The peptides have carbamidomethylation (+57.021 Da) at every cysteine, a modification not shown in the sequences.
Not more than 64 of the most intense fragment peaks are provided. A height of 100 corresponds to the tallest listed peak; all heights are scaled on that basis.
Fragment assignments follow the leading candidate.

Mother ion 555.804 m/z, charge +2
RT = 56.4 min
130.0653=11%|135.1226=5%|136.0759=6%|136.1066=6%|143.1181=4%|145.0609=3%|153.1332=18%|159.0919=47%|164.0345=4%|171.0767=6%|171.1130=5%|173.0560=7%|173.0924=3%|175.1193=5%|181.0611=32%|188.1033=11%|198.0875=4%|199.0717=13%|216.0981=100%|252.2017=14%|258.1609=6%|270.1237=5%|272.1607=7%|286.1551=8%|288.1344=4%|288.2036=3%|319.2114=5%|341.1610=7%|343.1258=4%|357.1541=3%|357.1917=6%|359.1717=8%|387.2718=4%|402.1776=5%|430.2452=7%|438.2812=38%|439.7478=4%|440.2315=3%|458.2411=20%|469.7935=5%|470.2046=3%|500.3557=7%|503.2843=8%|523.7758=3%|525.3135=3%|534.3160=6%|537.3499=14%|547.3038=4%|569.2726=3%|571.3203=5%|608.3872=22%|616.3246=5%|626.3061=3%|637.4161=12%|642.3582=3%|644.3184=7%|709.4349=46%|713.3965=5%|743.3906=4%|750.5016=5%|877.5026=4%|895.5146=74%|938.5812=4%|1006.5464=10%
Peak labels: 153.1332 (y1), 252.2017 (y2), 438.2812 (y3), 537.3499 (y4), 608.3872 (y5), 709.4349 (y6), 895.5146 (y7), 216.0981 (b2), 402.1776 (b3), 135.1226 (y1-H2O), 136.1066 (y1-NH3), 877.5026 (y7-H2O), 439.7478 (y7-NH3++), 1006.5464 (y8-NH3), 503.2843 (y8-H2O++), 198.0875 (b2-H2O), 199.0717 (b2-NH3), 188.1033 (a2), 143.1181 (internal-AV-CO), 171.1130 (internal-AV), 173.0924 (internal-TA), 258.1609 (internal-VW-CO), 270.1237 (internal-WT-H2O), 272.1607 (internal-TAV), 286.1551 (internal-VW), 288.1344 (internal-WT), 341.1610 (internal-WTA-H2O), 357.1917 (internal-AVW), 359.1717 (internal-WTA), 458.2411 (internal-WTAV), 159.0919 (imm(W))
Matches:
#1 SQWTAVWVK[Label:13C(6)] 99%
Modifications: a heavy SILAC label on K9
Molecular formula: C47[13C]6H77N13O13
Theoretical neutral mass: 1109.5965 Da
Matched intensity: 73%
Cleavages seen: 7 of 8
Species: Homo sapiens

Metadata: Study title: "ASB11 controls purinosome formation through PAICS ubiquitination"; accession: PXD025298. Sample from Homo sapiens. Sample conditions: material: kidney cells; treatment: proteasome inhibitor MG132; dose: 1 mM; time: 16 hours; medium: SILAC DMEM with 10% dialyzed fetal bovine serum; extract: K-ε-GG ubiquitin remnant peptide enrichment; method: SILAC (heavy Arg10/Lys6 vs light), Orbitrap Elite; silac mix: ASB11 overexpression (heavy) vs empty vector (light). Digestion of the proteins employed trypsin. Fragmentation was carried out by HCD.